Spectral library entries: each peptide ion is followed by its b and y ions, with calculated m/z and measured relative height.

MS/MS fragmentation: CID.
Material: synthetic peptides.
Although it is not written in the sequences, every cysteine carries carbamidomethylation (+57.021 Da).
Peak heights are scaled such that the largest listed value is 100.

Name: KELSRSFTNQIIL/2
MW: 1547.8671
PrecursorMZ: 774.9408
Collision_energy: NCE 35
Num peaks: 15
371.229 1 b3
532.280 2 b9(2+)
596.309 16 b10(2+)
614.362 2 b5
652.852 51 b11(2+)
701.419 7 y6
709.394 100 b12(2+)
848.488 4 y7
935.520 1 y8
949.510 2 b8
1063.553 4 b9
1191.612 3 b10
1291.737 2 y11
1304.696 3 b11
1420.779 2 y12

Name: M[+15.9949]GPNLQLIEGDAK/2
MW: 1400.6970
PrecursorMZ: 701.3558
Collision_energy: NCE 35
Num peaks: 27
205.064 1 b2
218.150 14 y2
333.177 5 y3
373.208 1 y7(2+)
390.198 32 y4
416.160 9 b4
437.237 6 y8(2+)
493.779 1 y9(2+)
519.241 73 y5
529.244 34 b5
550.801 1 y10(2+)
599.327 100 y11(2+)
627.838 4 y12(2+)
632.325 57 y6
657.302 14 b6
745.409 71 y7
770.387 14 b7
873.468 90 y8
883.471 27 b8
986.552 30 y9
1012.513 18 b9
1069.535 3 b10
1100.595 6 y10
1184.562 27 b11
1197.647 22 y11
1254.669 12 y12
1255.599 12 b12

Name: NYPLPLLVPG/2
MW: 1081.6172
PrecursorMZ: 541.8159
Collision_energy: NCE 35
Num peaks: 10
173.092 33 y2
272.160 10 y3
278.114 6 b2
488.250 6 b4
498.329 2 y5
595.381 7 y6
698.387 1 b6
805.518 15 y8
811.471 19 b7
910.540 100 b8

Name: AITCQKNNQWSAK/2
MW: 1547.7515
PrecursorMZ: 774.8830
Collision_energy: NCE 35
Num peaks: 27
286.176 2 b3
305.182 13 y3
446.207 2 b4
491.261 16 y4
529.756 1 b9(2+)
552.283 1 y9(2+)
574.265 6 b5
619.320 5 y5
622.796 4 b10(2+)
632.299 14 y10(2+)
666.312 4 b11(2+)
682.822 100 y11(2+)
701.830 3 b12(2+)
702.360 6 b6
733.363 13 y6
739.364 6 y12(2+)
816.403 4 b7
847.406 41 y7
930.446 4 b8
975.501 25 y8
1058.505 11 b9
1103.559 11 y9
1244.584 7 b10
1263.590 7 y10
1331.616 5 b11
1364.638 7 y11
1402.653 4 b12

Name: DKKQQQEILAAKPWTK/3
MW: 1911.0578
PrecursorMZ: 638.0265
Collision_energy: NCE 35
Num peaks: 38
244.129 9 b2
248.160 5 y2
250.645 7 b4(2+)
365.716 5 y6(2+)
372.224 7 b3
378.704 7 b6(2+)
401.235 11 y7(2+)
434.240 9 y3
443.225 16 b7(2+)
457.777 20 y8(2+)
499.767 18 b8(2+)
500.283 16 b4
514.319 23 y9(2+)
531.293 43 y4
556.309 48 b9(2+)
578.840 9 y10(2+)
591.828 20 b10(2+)
627.346 16 b11(2+)
628.341 100 b5
659.388 30 y5
691.394 16 b12(2+)
706.898 11 y12(2+)
730.425 48 y6
739.920 9 b13(2+)
756.400 11 b6
770.928 30 y13(2+)
801.462 86 y7
832.960 9 b14(2+)
834.975 100 y14(2+)
883.483 34 b15(2+)
885.442 11 b7
899.023 2 y15(2+)
914.546 48 y8
998.527 9 b8
1027.630 11 y9
1111.611 7 b9
1156.672 2 y10
1182.648 5 b10